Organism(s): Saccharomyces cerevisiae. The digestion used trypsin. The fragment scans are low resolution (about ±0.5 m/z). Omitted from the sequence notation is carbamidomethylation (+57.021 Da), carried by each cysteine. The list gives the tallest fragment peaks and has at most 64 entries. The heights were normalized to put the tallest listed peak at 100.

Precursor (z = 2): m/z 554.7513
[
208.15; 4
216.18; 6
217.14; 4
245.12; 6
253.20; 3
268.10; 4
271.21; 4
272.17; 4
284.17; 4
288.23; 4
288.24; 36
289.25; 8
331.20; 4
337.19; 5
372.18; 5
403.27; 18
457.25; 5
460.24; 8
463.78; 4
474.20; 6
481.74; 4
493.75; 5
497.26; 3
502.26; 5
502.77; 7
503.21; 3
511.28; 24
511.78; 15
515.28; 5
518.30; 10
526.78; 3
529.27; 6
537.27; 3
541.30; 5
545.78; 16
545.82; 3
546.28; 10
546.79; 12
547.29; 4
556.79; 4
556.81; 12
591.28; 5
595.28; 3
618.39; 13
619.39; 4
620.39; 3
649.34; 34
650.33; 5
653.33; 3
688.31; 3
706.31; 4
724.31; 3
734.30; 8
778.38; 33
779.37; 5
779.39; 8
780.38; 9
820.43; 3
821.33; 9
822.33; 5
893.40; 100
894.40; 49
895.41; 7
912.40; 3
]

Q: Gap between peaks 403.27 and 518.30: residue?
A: The residue matching the gap of 115.03 is aspartate (D), residue mass 115.03.

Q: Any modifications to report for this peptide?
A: No.

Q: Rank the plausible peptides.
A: SKDEMDDLR (0.99)

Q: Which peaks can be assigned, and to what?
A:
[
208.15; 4 ?
216.18; 6 b2
217.14; 4 ?
245.12; 6 ?
253.20; 3 ?
268.10; 4 ?
271.21; 4 y2-NH3
272.17; 4 ?
284.17; 4 ?
288.23; 4 ?
288.24; 36 y2
289.25; 8 ?
331.20; 4 b3
337.19; 5 ?
372.18; 5 ?
403.27; 18 y3
457.25; 5 ?
460.24; 8 b4
463.78; 4 ?
474.20; 6 ?
481.74; 4 ?
493.75; 5 ?
497.26; 3 ?
502.26; 5 ?
502.77; 7 ?
503.21; 3 ?
511.28; 24 y8 2+
511.78; 15 ?
515.28; 5 ?
518.30; 10 y4
526.78; 3 ?
529.27; 6 ?
537.27; 3 ?
541.30; 5 ?
545.78; 16 p-H2O 2+
545.82; 3 ?
546.28; 10 ?
546.79; 12 ?
547.29; 4 ?
556.79; 4 ?
556.81; 12 ?
591.28; 5 b5
595.28; 3 ?
618.39; 13 ?
619.39; 4 ?
620.39; 3 ?
649.34; 34 y5
650.33; 5 y5 13C
653.33; 3 ?
688.31; 3 b6-H2O
706.31; 4 b6
724.31; 3 ?
734.30; 8 ?
778.38; 33 y6
779.37; 5 y6 13C
779.39; 8 ?
780.38; 9 ?
820.43; 3 ?
821.33; 9 b7
822.33; 5 b7 13C
893.40; 100 y7
894.40; 49 y7 13C
895.41; 7 ?
912.40; 3 ?
]

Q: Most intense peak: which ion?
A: Assignment for m/z 893.40: y7, i.e. the last 7 residues (DEMDDLR), charge 1+.